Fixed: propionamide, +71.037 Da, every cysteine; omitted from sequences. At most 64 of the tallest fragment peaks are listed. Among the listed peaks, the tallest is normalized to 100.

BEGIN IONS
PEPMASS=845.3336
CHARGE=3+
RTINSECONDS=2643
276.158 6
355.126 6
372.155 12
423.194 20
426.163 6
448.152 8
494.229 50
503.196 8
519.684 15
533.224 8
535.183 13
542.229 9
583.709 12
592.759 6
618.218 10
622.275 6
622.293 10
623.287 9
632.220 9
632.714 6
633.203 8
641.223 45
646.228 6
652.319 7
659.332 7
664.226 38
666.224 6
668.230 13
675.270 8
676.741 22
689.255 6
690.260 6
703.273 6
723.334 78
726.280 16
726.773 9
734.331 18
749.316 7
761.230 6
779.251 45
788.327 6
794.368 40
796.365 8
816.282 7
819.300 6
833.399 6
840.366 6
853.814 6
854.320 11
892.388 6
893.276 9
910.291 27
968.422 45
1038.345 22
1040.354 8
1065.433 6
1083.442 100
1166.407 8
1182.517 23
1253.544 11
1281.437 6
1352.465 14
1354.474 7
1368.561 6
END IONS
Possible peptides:
1) NADM[+15.9949]SEDMQQDAVDCATQAM[+15.9949]EK: 99%
Modifications: oxidation on M4 and oxidation on M20 | Molecular formula: C96H156N28O44S4 | Calculated monoisotopic mass: 2532.9713 Da | Mass error: +3.0 ppm | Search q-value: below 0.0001 | Source protein: Dynein light chain 2, cytoplasmic (DYNLL2, Q96FJ2) | Location: 10-31 | Measured neutral mass: 2532.979 Da
Peak annotations:
mz,ion
276.158,y(2)
372.155,internal QQD
423.194,y(3)
448.152,b(4)
494.229,y(4)
503.196,internal DMQQ
533.224,y(9)-H2O^2
535.183,b(5)
542.229,y(9)^2
622.293,y(5)
659.332,y(6)-CH4SO
664.226,b(6)
723.334,y(6)
761.230,b(7)-H2O
779.251,b(7)
794.368,y(7)
893.276,b(8)-NH3
910.291,b(8)
968.422,y(8)
1038.345,b(9)
1065.433,y(9)-H2O
1083.442,y(9)
1166.407,b(10)
1182.517,y(10)
1253.544,y(11)
1281.437,b(11)
1352.465,b(12)
1368.561,y(12)

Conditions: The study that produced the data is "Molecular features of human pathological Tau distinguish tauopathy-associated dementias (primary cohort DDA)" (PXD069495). The sample was taken from Homo sapiens. The protease used was trypsin. Spectra were acquired on timsTOF Pro.